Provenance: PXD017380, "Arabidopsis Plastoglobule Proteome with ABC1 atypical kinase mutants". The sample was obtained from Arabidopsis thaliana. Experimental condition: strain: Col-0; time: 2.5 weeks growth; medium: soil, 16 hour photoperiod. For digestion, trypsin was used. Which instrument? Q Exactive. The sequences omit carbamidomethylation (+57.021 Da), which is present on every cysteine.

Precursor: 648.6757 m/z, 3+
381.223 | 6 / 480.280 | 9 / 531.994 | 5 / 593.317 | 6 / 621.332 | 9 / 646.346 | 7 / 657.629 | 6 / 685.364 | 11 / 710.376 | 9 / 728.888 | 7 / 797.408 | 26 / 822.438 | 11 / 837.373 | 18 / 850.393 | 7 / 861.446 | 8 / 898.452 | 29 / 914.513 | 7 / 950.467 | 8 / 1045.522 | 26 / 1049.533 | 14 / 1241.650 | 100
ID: TSLWSKPVFTSTEVYAK
Probability: 0.99
Chemical formula: C91H138N20O27 | Calculated mass: 1943.0040 Da | Precursor mass error: +0.6 ppm | Share of listed intensity explained: 69% | Precursor neutral mass: 1943.005 Da
Peak annotations: [(480.280, "y4"), (710.376, "y6"), (797.408, "y7"), (898.452, "y8"), (1045.522, "y9"), (1241.650, "y11"), (621.332, "y11++"), (685.364, "y12++"), (728.888, "y13++")]